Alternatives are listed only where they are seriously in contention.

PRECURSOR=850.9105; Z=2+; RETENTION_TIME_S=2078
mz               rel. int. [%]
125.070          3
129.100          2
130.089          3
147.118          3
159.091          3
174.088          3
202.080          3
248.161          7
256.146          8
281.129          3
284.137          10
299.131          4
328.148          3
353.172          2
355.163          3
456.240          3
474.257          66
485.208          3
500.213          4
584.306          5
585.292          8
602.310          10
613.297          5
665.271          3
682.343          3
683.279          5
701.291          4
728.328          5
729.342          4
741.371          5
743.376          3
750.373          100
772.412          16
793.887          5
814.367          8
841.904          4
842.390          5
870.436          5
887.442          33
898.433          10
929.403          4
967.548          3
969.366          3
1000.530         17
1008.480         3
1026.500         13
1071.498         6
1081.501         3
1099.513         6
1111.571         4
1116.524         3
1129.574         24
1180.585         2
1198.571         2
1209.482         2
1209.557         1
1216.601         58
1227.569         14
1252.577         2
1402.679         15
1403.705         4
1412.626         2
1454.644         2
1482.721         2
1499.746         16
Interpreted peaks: y(2) (248.16); y(4) (474.26); y(5) (602.31); y(7) (772.41); y(8) (887.44); y(9) (1000.53); y(10) (1129.57); y(11) (1216.60); y(12) (1402.68); y(13) (1499.75); y(13)²⁺ (750.37); y(14)²⁺ (793.89); b(2) (202.08); b(3) (299.13); b(4) (485.21); b(6) (701.29); b(7) (814.37); b(8) (929.40); b(10) (1099.51); b(11) (1227.57); y(1)-NH3 (130.09); y(4)-H2O (456.24); y(5)-H2O (584.31); y(5)-NH3 (585.29); y(8)-NH3 (870.44); y(10)-H2O (1111.57); y(11)-H2O (1198.57); y(13)-NH3 (1482.72); y(13)-H2O²⁺ (741.37); b(3)-H2O (281.13); b(6)-H2O (683.28); b(10)-H2O (1081.50); b(11)-H2O (1209.56); a(2) (174.09); prec-H2O²⁺ (841.90); prec-NH3²⁺ (842.39); internal PW-CO (256.15); internal PW (284.14); internal PET (328.15); internal QPE (355.16); internal PWSE (500.21); internal PWSEL (613.30); internal PWSELD (728.33); immonium W (159.09)
Interpretation: NSPWSELDGLQPETK
How sure: confident, 99%
Lower-ranked matches: n/a
PTMs: none
Formula: C74H113N19O27
Theoretical neutral mass: 1699.8053 Da
Error: +0.7 ppm
Intensity explained: 87%
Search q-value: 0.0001
Order not fixed by the main ion series: G9-L10, P12-E13, T14-K15

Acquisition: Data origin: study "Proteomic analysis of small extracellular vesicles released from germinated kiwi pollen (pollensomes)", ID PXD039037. Origin (species): Actinidia chinensis. Proteolysis: trypsin. MS used: TripleTOF 6600.